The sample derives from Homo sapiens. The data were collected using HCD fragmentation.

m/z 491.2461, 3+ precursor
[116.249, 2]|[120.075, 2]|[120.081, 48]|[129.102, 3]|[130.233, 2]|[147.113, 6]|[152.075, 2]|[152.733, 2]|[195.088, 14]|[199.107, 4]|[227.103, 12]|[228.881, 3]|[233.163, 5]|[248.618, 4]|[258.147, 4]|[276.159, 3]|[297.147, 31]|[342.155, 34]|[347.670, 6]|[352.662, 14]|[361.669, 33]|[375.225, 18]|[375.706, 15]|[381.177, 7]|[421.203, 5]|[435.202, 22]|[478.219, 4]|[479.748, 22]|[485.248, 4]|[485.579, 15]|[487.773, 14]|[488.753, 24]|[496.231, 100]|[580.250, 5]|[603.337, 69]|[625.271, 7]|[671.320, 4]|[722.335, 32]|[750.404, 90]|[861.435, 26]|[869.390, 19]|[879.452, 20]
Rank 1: GHFPGPEFLDVEK - 99%
Modified residues: none; Formula: C69H98N16O20; Theoretical neutral mass: 1470.7143 Da; Precursor mass error: +1.5 ppm; Share of listed intensity explained: 91%; Protein match: Rho GTPase-activating protein 12 (ARHGAP12, Q8IWW6); Protein positions: 178-190; Order taken from the database: G1-H2, P4-G5, L9-D10
Peak assignments: 147.113 y1; 276.159 y2; 375.225 y3; 603.337 y5; 750.404 y6; 375.706 y6^2; 879.452 y7; 488.753 y8^2; 195.088 b2; 342.155 b3; 496.231 b5; 248.618 b5^2; 297.147 b6^2; 722.335 b7; 361.669 b7^2; 869.390 b8; 435.202 b8^2; 129.102 y1-H2O; 258.147 y2-H2O; 861.435 y7-H2O; 479.748 y8-H2O^2; 421.203 b4-H2O; 478.219 b5-H2O; 352.662 b7-H2O^2; 485.248 p-H2O^3; 199.107 internal PE-CO; 227.103 internal PE; 381.177 internal PGPE; 120.081 F immonium